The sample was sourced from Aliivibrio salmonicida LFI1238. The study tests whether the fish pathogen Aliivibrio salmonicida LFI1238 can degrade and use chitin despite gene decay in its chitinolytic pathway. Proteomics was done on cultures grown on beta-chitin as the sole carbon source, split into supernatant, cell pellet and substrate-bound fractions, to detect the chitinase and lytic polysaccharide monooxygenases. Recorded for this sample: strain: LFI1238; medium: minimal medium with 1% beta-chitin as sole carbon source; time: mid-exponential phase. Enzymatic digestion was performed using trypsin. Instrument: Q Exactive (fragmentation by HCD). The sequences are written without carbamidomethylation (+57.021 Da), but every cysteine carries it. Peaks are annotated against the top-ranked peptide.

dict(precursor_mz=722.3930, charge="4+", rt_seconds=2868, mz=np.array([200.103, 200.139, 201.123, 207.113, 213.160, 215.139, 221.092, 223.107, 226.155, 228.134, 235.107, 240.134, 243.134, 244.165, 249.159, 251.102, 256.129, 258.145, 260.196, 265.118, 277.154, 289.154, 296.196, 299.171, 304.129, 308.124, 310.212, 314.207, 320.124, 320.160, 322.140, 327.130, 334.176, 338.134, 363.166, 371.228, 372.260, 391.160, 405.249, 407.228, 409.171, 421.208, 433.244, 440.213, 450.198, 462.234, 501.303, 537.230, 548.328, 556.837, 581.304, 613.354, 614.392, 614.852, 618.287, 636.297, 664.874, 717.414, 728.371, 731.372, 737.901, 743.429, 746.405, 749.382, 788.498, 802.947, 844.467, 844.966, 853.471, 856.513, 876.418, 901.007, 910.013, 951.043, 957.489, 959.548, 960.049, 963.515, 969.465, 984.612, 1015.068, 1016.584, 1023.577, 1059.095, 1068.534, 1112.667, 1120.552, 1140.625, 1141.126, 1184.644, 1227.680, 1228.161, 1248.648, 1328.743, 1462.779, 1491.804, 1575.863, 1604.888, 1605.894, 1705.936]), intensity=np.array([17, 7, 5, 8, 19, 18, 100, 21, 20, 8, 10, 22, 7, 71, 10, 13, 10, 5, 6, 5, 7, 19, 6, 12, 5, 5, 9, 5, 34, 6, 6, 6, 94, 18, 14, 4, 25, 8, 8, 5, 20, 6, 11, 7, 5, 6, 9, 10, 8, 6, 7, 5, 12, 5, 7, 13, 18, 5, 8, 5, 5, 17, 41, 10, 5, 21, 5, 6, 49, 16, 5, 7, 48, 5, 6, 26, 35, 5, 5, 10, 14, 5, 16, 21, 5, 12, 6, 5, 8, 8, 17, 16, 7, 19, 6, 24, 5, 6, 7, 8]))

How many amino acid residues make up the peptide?
Residue count: 25.

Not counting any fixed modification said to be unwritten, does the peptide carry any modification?
No, there is none to report.

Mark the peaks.
244.165  y2 +PK
372.260  y3 +K
501.303  y4 +E
614.392  y5 +L
743.429  y6 +E
856.513  y7 +I
984.612  y8 +K
1112.667  y9 +Q
556.837  y9^2
1328.743  y11 +TD
664.874  y11^2
1491.804  y12 +Y
746.405  y12^2
1604.888  y13 +L
802.947  y13^2
1705.936  y14 +T
853.471  y14^2
910.013  y15^2 +L
959.548  y16^2 +V
1023.577  y17^2 +Q
1059.095  y18^2 +A
1140.625  y19^2 +Y
221.092  b2 +GY
334.176  b3 +L
433.244  b4 +V
969.465  b9
1068.534  b10 +V
226.155  y2-18
548.328  y9-17^2
844.467  y14-18^2
844.966  y14-17^2
901.007  y15-18^2
951.043  y16-17^2
1015.068  y17-17^2
405.249  a4
200.103  int(AQ)
200.139  int(QV-28)
207.113  int(YA-28)
213.160  int(LV)
215.139  int(LT)
223.107  int(SY-28)
228.134  int(QV)
235.107  int(YA)
240.134  int(EK-18)
243.134  int(IE)
249.159  int(YL-28)
251.102  int(SY)
258.145  int(EK)
265.118  int(YT)
277.154  int(YL)
296.196  int(VLT-18)
299.171  int(AQV)
304.129  int(SYA-18)
314.207  int(VLT)
320.124  int(SSY-18)
322.140  int(SYA)
338.134  int(SSY)
363.166  int(YAQ)
371.228  int(KIE)
409.171  int(SSYA)
450.198  int(SYAQ)
462.234  int(YAQV)
960.049  y16^2 isotope
1141.126  y19^2 isotope
1605.894  y13 isotope

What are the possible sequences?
{"GYLVSSYAQVLTLYTDQKIELEKPK": "99%"}

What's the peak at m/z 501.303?
Peak at m/z 501.303, assigned y4: the last 4 residues (EKPK), charge 1+.

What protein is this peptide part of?
Toluene tolerance protein Ttg2 (VSAL_I0508, B6EMB2), residues 101 to 125.

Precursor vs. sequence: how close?
Since the calculated m/z is 722.3929, the error works out to +0.1 ppm.